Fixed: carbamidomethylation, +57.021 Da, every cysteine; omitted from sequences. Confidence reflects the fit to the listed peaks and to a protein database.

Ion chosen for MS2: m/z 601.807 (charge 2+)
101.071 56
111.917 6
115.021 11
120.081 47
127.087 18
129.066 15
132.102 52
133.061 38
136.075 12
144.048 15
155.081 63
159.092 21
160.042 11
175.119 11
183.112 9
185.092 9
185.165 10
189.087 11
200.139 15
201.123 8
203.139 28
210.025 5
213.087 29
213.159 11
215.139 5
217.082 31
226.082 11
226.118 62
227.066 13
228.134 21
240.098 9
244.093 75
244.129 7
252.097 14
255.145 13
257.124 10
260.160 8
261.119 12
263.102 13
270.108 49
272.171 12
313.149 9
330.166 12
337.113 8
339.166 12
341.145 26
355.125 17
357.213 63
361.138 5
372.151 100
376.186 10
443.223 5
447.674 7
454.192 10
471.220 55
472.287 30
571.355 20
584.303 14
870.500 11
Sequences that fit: {"DQQVLFDPGAL": "99%"}
Intensity explained: 54%; Bond coverage: 8 of 10; Protein match: DUF3153 domain-containing protein (Synpcc7942_1494, Q31N45); Taxon: Synechococcus elongatus; Neutral mass: 1201.599 Da; Peptide ends: one end was not made by the enzyme; Stretches of unproven order: D1-Q2, F6-D7
Annotation: imm Q (101.071); imm F (120.081); y1+ (132.102); y2+ (203.139); b2-H2O+ (226.082); int PGA (226.118); b2-NH3+ (227.066); b2+ (244.093); y3+ (260.160); int DPG (270.108); int DPGA (341.145); b3-NH3+ (355.125); y4+ (357.213); b3+ (372.151); int LFD (376.186); a4+ (443.223); b4-NH3+ (454.192); b4+ (471.220); b5+ (584.303)

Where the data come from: Sampled organism(s): Synechococcus elongatus PCC 7942 = FACHB-805. The sample: strain: PCC 7942; material: isolated thylakoid membranes; genotype: wild type; medium: BG11; treatment: growth light (40 µmol photons m-2 s-1); time: 14 days. For digestion, trypsin was used. The mass spectrometer used for acquisition was Q Exactive.